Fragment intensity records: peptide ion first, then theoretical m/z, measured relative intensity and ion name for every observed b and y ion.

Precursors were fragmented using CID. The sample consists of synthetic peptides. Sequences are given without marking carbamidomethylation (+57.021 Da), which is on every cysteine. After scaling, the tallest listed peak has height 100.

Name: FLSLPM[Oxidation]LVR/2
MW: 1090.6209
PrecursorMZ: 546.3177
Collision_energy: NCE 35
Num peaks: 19
175.119 2 y1
261.160 26 b2
267.657 1 y4^2
274.187 2 y2
316.183 8 y5^2
348.192 13 b3
372.725 2 y6^2
387.271 1 y3
416.241 6 y7^2
461.276 12 b4
534.307 1 y4
558.329 1 b5
631.360 100 y5
705.364 1 b6
744.444 12 y6
818.448 1 b7
831.476 93 y7
917.516 3 b8
944.560 1 y8

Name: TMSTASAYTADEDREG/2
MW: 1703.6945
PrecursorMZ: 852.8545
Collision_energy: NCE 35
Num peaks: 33
320.127 4 b3
361.183 9 y3
421.175 1 b4
446.686 1 y8^2
476.210 13 y4
492.212 7 b5
528.217 2 y9^2
579.244 3 b6
605.253 18 y5
607.252 2 y11^2
642.771 6 y12^2
650.281 12 b7
693.294 2 y13^2
720.279 62 y6
736.810 25 y14^2
750.817 13 b14^2
791.317 62 y7
802.331 3 y15^2
813.345 16 b8
815.339 31 b15^2
892.364 81 y8
914.392 5 b9
985.430 6 b10
1055.428 100 y9
1100.456 10 b11
1126.465 38 y10
1213.497 69 y11
1229.499 5 b12
1284.534 18 y12
1344.526 8 b13
1385.582 11 y13
1472.614 17 y14
1500.627 3 b14

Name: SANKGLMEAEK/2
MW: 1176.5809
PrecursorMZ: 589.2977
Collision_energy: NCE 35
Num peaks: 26
273.119 2 b3
276.155 4 y2
286.164 1 b6^2
304.141 1 y5^2
347.193 12 y3
389.194 1 y7^2
401.214 4 b4
416.205 2 b8^2
451.724 1 b9^2
453.242 6 y8^2
458.236 9 b5
476.235 10 y4
510.263 42 y9^2
516.245 7 b10^2
545.782 11 y10^2
571.320 31 b6
607.276 15 y5
702.360 6 b7
720.360 12 y6
777.381 100 y7
831.403 9 b8
902.440 9 b9
905.476 14 y8
1019.519 6 y9
1031.483 14 b10
1090.556 1 y10

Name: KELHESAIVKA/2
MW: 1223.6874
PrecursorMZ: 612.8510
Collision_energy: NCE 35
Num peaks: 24
218.150 19 y2
251.173 3 y5^2
258.145 4 b2
317.218 3 y3
359.211 9 y7^2
371.229 8 b3
398.203 6 b7^2
427.740 7 y8^2
430.302 1 y4
454.745 5 b8^2
504.280 13 b9^2
508.288 6 b4
548.803 4 y10^2
568.327 100 b10^2
588.372 11 y6
637.330 10 b5
717.414 9 y7
724.362 2 b6
795.400 5 b7
854.473 12 y8
908.484 17 b8
967.557 12 y9
1007.552 83 b9
1096.600 4 y10

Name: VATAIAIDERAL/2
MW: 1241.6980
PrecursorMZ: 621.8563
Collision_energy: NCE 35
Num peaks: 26
203.139 4 y2
272.160 3 b3
343.198 8 b4
359.240 8 y3
394.219 1 y7^2
450.761 1 y8^2
456.282 33 b5
486.280 1 y9^2
488.283 18 y4
520.790 74 b10^2
527.319 41 b6
536.803 10 y10^2
556.309 100 b11^2
572.322 1 y11^2
603.310 57 y5
640.403 19 b7
716.394 55 y6
755.430 11 b8
787.431 87 y7
884.472 6 b9
900.515 22 y8
971.552 5 y9
1040.573 27 b10
1072.600 6 y10
1111.611 13 b11
1143.637 1 y11

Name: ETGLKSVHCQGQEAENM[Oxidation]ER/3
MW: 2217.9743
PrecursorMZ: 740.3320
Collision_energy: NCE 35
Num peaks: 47
226.102 1 y3^2
231.098 1 b2
283.124 1 y4^2
288.119 4 b3
304.162 5 y2
347.645 2 y5^2
358.203 1 b7^2
383.163 11 y6^2
401.203 5 b4
426.732 10 b8^2
447.685 1 y7^2
451.197 8 y3
506.748 22 b9^2
511.714 7 y8^2
529.298 3 b5
540.225 3 y9^2
565.240 51 y4
570.777 23 b10^2
599.288 26 b11^2
604.254 8 y10^2
616.330 3 b6
684.269 95 y11^2
694.282 63 y5
715.398 13 b7
752.799 55 y12^2
765.320 100 y6
802.333 19 y13^2
827.878 30 b15^2
852.457 35 b8
884.900 7 b16^2
894.362 84 y7
958.417 9 b17^2
966.439 8 y16^2
994.949 32 y17^2
1012.488 8 b9
1022.421 29 y8
1022.939 29 b18^2
1045.473 1 y18^2
1079.442 77 y9
1140.547 2 b10
1197.568 3 b11
1207.501 15 y10
1325.627 1 b12
1367.531 8 y11
1454.669 1 b13
1504.590 1 y12
1525.706 1 b14

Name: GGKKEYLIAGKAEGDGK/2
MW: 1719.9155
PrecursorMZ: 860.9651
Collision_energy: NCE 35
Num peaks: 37
319.161 2 y3
371.240 7 b4
376.183 16 y4
473.254 1 y10^2
500.283 15 b5
505.225 7 y5
529.796 1 y11^2
573.338 1 b11^2
576.262 32 y6
608.856 2 b12^2
611.327 1 y12^2
663.346 23 b6
673.377 6 b13^2
675.849 4 y13^2
701.888 4 b14^2
704.357 15 y7
739.896 32 y14^2
759.402 94 b15^2
761.379 72 y8
776.430 47 b7
803.944 12 y15^2
832.416 100 y9
832.454 100 y16^2
889.514 65 b8
945.500 53 y10
960.551 61 b9
1017.573 14 b10
1058.584 38 y11
1145.668 21 b11
1216.705 11 b12
1221.647 46 y12
1345.747 34 b13
1350.690 31 y13
1402.769 3 b14
1478.785 9 y14
1517.796 27 b15
1574.817 1 b16

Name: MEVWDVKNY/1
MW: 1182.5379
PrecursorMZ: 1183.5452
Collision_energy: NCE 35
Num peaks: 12
360.159 8 b3
424.219 27 y3
523.287 31 y4
546.238 9 b4
638.314 16 y5
661.265 45 b5
760.333 86 b6
824.394 27 y6
888.428 15 b7
923.462 30 y7
1002.471 100 b8
1052.505 1 y8